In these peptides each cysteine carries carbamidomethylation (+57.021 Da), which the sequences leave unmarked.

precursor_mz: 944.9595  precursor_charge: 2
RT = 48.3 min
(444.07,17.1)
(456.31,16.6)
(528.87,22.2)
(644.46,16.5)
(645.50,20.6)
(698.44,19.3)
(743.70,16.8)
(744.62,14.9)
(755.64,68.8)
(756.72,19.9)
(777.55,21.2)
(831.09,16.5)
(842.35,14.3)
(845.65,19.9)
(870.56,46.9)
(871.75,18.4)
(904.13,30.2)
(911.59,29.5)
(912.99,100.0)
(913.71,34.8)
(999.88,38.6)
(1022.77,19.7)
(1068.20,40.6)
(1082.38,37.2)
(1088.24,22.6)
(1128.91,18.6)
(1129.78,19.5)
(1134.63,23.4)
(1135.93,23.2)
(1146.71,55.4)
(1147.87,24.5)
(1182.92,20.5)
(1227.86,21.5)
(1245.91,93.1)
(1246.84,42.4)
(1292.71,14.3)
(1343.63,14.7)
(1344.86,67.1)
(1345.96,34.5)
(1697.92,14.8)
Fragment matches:
y6+ 698.44
y7+ +G 755.64
y8+ +D 870.56
y9+ +E 999.88
y10+ +M[+15.9949] 1146.71
y11+ +V 1245.91
y12+ +V 1344.86
b6+ 644.46
b7+ +V 743.70
b10+ +M[+15.9949]ED 1134.63
b12+ +GT 1292.71
y7+ iso1 756.72
y8+ iso1 871.75
y10+ iso1 1147.87
y11+ iso1 1246.84
y12+ iso1 1345.96
Peptide call: AEACIVVM[+15.9949]EDGTTHVLK (very high)
Mods: oxidation on M8 | Share of listed intensity explained: 50% | Bonds covered: 8 of 16 | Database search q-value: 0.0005 | Protein match: Mucin-5AC (A0A8V1A049) | Organism: Gallus gallus | Measured neutral mass: 1887.904 Da

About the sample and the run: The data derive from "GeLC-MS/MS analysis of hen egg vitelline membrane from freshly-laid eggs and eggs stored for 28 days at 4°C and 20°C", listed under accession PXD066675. The sample derives from Gallus gallus. Recorded for this sample: strain: Lohmann Tradition laying hens; material: egg vitelline membrane; time: 0 days (freshly laid); treatment: none (freshly laid). Enzyme: trypsin. Measured on LTQ Orbitrap Velos. Fragments were measured at unit resolution, so match them within 0.5 m/z.